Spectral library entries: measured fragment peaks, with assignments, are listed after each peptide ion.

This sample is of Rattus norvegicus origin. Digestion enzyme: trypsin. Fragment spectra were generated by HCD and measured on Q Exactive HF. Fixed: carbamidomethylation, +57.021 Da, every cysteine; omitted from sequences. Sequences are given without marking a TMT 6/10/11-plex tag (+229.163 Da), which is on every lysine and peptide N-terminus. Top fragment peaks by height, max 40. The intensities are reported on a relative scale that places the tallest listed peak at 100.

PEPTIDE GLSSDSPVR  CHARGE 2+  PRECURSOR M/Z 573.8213
(110.071,18%);
(112.087,6%) [immonium R-NH3];
(136.076,11%);
(158.093,8%) [y1-NH3];
(175.119,57%) [y1];
(213.087,5%);
(216.820,16%);
(216.857,9%);
(230.171,26%) [whole tag];
(248.181,9%);
(287.193,6%) [b1];
(292.689,6%);
(304.305,7%);
(354.213,10%) [y3-NH3];
(372.279,6%) [a2];
(376.277,14%);
(400.276,6%) [b2];
(441.247,5%) [y4-NH3];
(447.314,19%);
(458.273,100%) [y4];
(487.308,5%) [b3];
(509.290,11%);
(541.290,8%);
(546.310,14%);
(558.811,4%);
(564.807,5%);
(584.373,7%);
(689.368,86%) [b5];
(709.371,8%);
(747.367,7%) [y7];
(758.388,7%) [b6-H2O];
(776.400,24%) [b6];
(860.456,4%) [y8];
(917.476,7%);
(921.451,12%);
(944.526,5%) [a8];
(972.514,9%) [b8];
(988.499,18%);
(989.506,27%);
(992.529,19%)
Estimated probability: 99%

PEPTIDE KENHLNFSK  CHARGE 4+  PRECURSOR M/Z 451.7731
(101.072,17%);
(110.072,100%) [immonium H];
(120.081,39%) [immonium F];
(218.462,11%);
(230.171,28%) [whole tag];
(248.181,22%);
(285.682,27%);
(313.865,6%);
(323.197,5%) [b4 3+];
(344.681,10%);
(376.276,38%) [y1];
(398.903,6%) [b6 3+];
(404.282,5%);
(415.762,22%) [b3 2+];
(431.748,21%);
(433.298,87%);
(447.763,5%);
(448.008,24%);
(448.259,13%);
(463.309,25%) [y2];
(467.284,21%);
(470.293,24%);
(481.282,41%);
(484.291,39%) [b4 2+];
(490.318,10%);
(517.368,8%);
(521.290,8%);
(539.339,7%);
(540.822,9%);
(550.308,6%);
(550.974,5%);
(554.814,29%);
(563.329,15%);
(570.358,24%);
(604.845,9%);
(610.378,13%) [y3];
(618.846,25%);
(722.321,7%);
(724.422,12%) [y4];
(961.557,6%)
Estimated probability: 99%